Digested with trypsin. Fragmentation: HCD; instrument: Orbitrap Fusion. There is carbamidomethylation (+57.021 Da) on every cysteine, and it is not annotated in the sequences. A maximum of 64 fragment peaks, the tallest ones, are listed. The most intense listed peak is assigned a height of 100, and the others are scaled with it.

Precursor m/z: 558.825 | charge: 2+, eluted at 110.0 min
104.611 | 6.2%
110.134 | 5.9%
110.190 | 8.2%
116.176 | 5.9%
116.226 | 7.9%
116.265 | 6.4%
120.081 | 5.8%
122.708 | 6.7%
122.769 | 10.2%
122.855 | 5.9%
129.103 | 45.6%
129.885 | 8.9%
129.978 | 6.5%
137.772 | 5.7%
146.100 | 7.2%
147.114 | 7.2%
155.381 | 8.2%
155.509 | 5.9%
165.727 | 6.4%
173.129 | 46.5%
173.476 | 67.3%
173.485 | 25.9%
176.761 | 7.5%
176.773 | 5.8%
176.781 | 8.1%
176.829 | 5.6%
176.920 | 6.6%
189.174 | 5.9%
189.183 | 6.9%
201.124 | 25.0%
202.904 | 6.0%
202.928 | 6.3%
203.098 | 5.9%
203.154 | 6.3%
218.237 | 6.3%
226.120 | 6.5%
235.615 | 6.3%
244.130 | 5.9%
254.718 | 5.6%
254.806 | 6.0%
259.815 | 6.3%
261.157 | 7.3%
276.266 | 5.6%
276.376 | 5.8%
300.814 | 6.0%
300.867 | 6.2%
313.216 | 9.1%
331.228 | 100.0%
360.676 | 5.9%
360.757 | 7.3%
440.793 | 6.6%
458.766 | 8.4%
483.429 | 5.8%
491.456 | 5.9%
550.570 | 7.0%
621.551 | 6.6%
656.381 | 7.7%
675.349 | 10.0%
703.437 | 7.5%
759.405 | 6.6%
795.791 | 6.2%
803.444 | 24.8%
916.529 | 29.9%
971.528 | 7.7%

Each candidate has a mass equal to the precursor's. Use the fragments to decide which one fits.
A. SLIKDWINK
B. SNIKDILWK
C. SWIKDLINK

Best fit: A

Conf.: 0.99
Assigned peaks:
  147.114 y1
  261.157 y2
  675.349 y5
  803.444 y6
  916.529 y7
  458.766 y7++
  201.124 b2
  129.103 y1-H2O
  244.130 y2-NH3
  173.129 a2